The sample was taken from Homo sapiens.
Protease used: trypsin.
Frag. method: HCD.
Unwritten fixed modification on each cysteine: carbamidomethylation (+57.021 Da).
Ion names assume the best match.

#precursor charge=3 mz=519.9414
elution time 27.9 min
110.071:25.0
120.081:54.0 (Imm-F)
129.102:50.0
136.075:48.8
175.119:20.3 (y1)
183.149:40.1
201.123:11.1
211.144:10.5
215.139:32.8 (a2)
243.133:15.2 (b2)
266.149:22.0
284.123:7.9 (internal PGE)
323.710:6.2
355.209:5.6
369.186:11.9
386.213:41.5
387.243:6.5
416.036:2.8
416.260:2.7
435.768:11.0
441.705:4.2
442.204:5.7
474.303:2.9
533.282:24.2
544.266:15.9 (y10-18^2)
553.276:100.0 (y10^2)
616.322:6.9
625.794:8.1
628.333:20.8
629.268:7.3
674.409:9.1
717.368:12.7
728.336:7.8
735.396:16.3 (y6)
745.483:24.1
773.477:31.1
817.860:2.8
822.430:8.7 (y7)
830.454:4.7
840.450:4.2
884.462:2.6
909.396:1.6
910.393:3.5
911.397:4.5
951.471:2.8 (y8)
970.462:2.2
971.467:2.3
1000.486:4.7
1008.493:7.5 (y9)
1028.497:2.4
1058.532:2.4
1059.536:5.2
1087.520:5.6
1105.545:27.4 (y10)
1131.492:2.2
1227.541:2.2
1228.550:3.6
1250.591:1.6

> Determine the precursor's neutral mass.
Multiplying (m/z − 1.00728) by 3 gives a neutral mass of 1556.802 Da.

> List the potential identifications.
{"IEPIPGESPKMFGR": "secure"}

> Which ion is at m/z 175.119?
The peak at m/z 175.119 belongs to y1, i.e. the last residue (R), charge 1+.